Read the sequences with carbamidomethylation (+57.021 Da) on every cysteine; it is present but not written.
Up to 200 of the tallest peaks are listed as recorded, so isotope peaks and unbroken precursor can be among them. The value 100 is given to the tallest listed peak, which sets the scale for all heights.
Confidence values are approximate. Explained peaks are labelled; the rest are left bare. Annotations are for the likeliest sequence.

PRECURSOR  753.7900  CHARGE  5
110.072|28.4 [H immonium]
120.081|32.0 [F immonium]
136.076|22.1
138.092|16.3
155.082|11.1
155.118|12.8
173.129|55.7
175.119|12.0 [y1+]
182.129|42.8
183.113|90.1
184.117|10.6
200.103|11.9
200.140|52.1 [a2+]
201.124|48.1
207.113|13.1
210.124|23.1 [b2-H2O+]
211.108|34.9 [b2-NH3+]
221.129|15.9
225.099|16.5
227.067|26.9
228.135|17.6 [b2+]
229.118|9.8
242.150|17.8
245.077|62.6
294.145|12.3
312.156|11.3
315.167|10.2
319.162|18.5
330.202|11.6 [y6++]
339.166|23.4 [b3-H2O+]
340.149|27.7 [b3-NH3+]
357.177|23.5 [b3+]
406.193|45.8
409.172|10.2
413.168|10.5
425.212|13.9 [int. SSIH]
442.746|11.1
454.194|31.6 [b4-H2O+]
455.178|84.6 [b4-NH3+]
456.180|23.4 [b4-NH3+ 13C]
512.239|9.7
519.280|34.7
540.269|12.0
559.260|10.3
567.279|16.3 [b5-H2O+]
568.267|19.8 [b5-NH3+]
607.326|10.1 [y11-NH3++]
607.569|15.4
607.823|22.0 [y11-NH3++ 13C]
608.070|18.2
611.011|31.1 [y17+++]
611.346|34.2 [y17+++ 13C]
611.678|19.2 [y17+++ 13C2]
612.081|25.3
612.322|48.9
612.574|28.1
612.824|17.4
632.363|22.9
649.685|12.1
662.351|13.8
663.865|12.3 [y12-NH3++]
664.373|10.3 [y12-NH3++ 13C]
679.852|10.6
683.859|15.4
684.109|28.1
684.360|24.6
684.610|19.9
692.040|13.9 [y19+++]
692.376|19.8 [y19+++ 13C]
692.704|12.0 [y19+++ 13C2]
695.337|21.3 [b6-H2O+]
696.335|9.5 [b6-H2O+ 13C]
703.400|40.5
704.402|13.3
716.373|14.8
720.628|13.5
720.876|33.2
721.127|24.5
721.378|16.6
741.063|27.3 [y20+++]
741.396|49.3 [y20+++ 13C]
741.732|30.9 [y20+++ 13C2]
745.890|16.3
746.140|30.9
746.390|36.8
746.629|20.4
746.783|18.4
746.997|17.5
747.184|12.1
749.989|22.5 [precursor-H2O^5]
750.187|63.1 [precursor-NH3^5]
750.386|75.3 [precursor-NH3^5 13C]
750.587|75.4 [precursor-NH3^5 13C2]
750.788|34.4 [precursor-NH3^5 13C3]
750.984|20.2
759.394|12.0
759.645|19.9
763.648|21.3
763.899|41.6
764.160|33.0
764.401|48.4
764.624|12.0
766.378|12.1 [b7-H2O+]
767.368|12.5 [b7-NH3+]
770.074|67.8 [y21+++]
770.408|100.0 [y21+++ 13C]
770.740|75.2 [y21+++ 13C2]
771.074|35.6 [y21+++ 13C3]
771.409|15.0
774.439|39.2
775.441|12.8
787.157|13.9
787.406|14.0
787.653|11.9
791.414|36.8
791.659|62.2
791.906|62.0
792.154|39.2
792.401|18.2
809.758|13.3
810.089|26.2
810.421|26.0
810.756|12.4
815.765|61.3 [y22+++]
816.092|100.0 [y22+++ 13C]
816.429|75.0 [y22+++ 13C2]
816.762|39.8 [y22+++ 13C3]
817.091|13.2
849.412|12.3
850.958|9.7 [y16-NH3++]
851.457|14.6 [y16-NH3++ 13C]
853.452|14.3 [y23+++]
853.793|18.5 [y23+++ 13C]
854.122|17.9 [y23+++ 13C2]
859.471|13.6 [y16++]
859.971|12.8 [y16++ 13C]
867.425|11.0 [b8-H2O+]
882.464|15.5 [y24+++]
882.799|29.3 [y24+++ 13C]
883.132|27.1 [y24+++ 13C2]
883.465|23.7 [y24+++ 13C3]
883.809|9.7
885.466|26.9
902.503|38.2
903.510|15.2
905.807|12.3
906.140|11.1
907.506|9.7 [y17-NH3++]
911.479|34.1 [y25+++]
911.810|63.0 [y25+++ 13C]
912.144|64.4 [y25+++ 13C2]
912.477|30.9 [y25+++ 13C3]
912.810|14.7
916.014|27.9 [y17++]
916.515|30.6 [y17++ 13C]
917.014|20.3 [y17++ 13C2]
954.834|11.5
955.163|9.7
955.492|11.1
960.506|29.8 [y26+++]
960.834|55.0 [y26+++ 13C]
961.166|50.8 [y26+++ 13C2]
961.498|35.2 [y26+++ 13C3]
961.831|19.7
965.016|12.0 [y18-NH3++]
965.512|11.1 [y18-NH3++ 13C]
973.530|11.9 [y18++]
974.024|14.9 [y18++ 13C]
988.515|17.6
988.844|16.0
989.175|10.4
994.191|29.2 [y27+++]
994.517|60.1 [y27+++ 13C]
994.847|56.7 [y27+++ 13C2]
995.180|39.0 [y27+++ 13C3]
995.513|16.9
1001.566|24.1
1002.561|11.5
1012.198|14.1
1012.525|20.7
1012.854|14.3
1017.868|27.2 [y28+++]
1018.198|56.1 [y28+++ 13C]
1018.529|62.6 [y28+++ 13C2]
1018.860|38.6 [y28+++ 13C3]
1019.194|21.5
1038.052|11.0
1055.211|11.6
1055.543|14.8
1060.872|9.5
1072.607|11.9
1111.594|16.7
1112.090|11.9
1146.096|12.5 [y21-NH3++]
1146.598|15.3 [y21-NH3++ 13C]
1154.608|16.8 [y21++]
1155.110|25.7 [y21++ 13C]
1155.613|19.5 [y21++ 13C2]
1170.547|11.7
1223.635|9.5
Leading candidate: QVEDLQATFSSIHSFQDLSSSILAQSRERVASAR selected as M+1
Match confidence: probable
Mods: none
Molecular formula: C160H259N49O56
Bond coverage: 17 of 33
Protein: Perilipin-3 (PLIN3, O60664)
Location: 365-398
Organism: Homo sapiens
Precursor neutral mass: 3763.914 Da (M+1 peak)

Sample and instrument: Species sampled: Homo sapiens. Protease used: trypsin. Precursors were fragmented using HCD.